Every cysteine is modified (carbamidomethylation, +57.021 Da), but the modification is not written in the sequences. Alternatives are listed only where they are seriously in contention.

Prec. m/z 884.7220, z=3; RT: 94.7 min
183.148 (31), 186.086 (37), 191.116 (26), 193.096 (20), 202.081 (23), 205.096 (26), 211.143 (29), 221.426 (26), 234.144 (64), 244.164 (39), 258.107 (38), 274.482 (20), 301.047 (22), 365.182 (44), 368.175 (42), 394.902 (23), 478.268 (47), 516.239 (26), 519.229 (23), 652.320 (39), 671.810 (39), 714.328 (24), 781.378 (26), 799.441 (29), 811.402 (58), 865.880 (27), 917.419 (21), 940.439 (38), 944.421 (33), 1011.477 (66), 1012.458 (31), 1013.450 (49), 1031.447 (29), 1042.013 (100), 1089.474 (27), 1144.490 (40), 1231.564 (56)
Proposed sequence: MVHNGIEYSMMQGYAEGFELMSK 99%
Mods: none
Chemical formula: C115H174N28O36S4
Calculated monoisotopic mass: 2651.1528 Da
Explained intensity: 58%
Observed mass: 2651.144 Da
Residues whose order the peaks leave open: M1-H3, N4-I6, E7-Y8, M10-Q12, G13-Y14, G17-E19, S22-K23
Ions assigned: 1011.48 -> y9, 234.14 -> y2, 811.40 -> y7, 1231.56 -> y11, 1013.45 -> b9-H2O, 478.27 -> y4, 365.18 -> y3, 368.18 -> b3, 1144.49 -> b20^2, 652.32 -> b6, 671.81 -> y12-NH3^2, 940.44 -> y8, 258.11 -> internal AEG, 186.09 -> internal QG, 944.42 -> b8, 1031.45 -> b9, 205.10 -> internal GF, 516.24 -> b9^2

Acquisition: organism=Nitrospira moscoviensis. The proteins underwent trypsin digestion. Mass spectrometer: Q Exactive.